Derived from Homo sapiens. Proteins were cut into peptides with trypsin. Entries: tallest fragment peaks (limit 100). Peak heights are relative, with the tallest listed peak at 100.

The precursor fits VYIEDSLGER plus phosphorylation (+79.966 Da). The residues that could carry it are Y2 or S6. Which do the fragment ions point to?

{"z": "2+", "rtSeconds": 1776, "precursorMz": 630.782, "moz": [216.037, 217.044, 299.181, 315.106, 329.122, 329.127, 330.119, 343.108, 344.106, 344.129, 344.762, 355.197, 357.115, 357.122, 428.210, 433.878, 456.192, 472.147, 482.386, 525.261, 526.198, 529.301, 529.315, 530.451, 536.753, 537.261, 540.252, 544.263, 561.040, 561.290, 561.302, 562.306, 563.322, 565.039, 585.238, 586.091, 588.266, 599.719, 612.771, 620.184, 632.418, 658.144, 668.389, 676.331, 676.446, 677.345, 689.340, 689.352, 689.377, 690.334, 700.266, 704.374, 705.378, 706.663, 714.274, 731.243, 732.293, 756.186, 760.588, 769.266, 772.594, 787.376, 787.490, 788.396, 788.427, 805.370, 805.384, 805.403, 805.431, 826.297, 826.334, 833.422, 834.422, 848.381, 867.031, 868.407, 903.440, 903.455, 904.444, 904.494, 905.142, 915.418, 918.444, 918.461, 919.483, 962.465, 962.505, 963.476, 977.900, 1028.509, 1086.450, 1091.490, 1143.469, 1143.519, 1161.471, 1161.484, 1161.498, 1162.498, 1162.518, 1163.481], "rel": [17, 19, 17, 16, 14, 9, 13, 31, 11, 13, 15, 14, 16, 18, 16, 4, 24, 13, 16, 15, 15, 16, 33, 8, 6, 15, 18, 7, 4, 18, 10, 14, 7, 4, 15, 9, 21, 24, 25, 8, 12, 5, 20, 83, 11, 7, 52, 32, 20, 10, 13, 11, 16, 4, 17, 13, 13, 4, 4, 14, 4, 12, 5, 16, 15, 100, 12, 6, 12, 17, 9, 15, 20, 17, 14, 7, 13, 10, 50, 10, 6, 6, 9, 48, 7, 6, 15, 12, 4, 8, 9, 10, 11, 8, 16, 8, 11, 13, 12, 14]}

Looking at y6 at 676.331, y7 at 805.370 and y8 at 918.461, the match is with Y2, not with S6. The site turns out to be Y2: VY(ph)IEDSLGER.

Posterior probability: 0.99
Interpreted peaks:
* 805.37 = y7
* 676.33 = y6
* 918.46 = y8
* 343.11 = b2
* 456.19 = b3
* 585.24 = b4
* 700.27 = b5
* 1143.47 = y9-H2O
* 561.30 = y5
* 1086.45 = b9
* 1161.48 = y9